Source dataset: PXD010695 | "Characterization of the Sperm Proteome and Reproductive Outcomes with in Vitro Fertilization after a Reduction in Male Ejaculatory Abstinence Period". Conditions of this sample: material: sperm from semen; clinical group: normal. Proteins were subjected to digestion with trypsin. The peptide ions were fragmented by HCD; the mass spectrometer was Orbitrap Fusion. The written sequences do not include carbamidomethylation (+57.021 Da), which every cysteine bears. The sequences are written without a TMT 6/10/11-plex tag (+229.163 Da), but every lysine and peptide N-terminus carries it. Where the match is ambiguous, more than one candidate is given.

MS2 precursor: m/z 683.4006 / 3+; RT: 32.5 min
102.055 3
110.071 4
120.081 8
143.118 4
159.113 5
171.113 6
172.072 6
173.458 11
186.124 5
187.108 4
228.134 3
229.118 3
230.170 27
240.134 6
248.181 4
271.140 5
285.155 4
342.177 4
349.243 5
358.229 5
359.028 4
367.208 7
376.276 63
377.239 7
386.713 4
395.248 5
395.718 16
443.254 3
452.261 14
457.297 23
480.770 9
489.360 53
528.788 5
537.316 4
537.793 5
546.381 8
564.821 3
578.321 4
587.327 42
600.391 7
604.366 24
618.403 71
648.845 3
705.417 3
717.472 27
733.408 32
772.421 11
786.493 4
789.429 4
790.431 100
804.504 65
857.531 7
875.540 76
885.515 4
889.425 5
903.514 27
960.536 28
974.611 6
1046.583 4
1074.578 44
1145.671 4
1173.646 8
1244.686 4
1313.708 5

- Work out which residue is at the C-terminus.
  K, that is, lysine.

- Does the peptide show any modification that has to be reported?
  No, none to report.

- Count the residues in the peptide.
  The peptide is 16 residues long.

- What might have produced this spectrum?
  GAVFEGLGNVASVELK (confidence 99%)

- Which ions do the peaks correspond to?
  * 102.055 = imm. E
* 120.081 = imm. F
* 143.118 = internal AV-CO
* 159.113 = internal SV-CO
* 171.113 = internal AV
* 172.072 = internal GN
* 187.108 = internal SV
* 228.134 = internal GLG
* 229.118 = internal VE
* 230.170 = cleaved tag
* 271.140 = internal GNV
* 285.155 = internal LGN
* 342.177 = internal GLGN
* 358.229 = b2
* 376.276 = y1
* 457.297 = b3
* 489.360 = y2
* 600.391 = y3-H2O
* 604.366 = b4
* 618.403 = y3
* 705.417 = a5
* 717.472 = y4
* 733.408 = b5
* 772.421 = b6-H2O
* 786.493 = y5-H2O
* 790.431 = b6
* 804.504 = y5
* 857.531 = y6-H2O
* 875.540 = y6
* 903.514 = b7
* 960.536 = b8
* 974.611 = y7
* 1046.583 = a9
* 1074.578 = b9
* 1145.671 = y9
* 1173.646 = b10
* 1244.686 = b11
* 1313.708 = b12-H2O

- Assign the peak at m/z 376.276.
  m/z 376.276 is due to y1, that is, the last residue (K), charge 1+.

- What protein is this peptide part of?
  Protein Njmu-R1 (C17orf75, Q9HAS0), residues 101 to 116.

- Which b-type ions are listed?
  b2, b3, b4, b5, b6, b7, b8, b9, b10 and b11.

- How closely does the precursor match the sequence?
  Against the calculated m/z of 683.3979, the error is +3.9 ppm.